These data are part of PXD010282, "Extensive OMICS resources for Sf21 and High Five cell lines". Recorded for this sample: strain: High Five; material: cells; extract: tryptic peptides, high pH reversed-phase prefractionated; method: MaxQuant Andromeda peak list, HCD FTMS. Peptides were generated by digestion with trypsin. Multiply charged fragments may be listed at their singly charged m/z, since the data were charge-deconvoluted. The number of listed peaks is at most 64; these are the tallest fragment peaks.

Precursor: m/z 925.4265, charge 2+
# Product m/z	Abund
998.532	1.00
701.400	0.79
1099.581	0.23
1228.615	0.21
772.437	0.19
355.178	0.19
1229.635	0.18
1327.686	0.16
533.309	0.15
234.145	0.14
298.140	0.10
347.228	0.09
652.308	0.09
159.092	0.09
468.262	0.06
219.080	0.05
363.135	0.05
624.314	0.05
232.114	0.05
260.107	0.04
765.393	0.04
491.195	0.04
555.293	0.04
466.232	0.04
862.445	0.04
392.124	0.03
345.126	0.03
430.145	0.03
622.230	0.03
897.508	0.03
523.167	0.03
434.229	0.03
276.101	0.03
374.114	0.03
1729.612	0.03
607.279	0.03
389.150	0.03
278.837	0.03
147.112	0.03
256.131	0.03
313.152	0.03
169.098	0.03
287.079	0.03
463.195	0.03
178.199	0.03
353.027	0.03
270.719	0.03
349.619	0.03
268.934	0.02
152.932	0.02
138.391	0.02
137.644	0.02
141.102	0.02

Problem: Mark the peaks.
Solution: internal AP-CO = 141.102, y1 = 147.112, immonium W = 159.092, internal AP = 169.098, b2 = 219.080, internal C(+57.02)V-CO = 232.114, y2 = 234.145, internal C(+57.02)V = 260.107, b3 = 276.101, internal PEA = 298.140, b4-H2O = 345.126, y3 = 347.228, internal PAW = 355.178, b4 = 363.135, internal C(+57.02)VE = 389.150, internal SGSC(+57.02) = 392.124, internal PEAPA = 466.232, internal PAWL = 468.262, b5 = 523.167, y4 = 533.309, internal PAWLS = 555.293, b6 = 622.230, internal PEAPAW = 652.308, y6 = 701.400, y7 = 772.437, y9 = 998.532, y10 = 1099.581, y11 = 1228.615, y12 = 1327.686

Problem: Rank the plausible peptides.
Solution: MSGSC(+57.02)VETPEAPAWLSK, probability 99%

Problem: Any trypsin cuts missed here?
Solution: No, none.

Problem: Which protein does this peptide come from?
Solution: SFRICE_008020 (LOC118269726, A0A2H1VTQ6, Spodoptera frugiperda), residues 9 to 25; number of other genes with the same peptide: 1.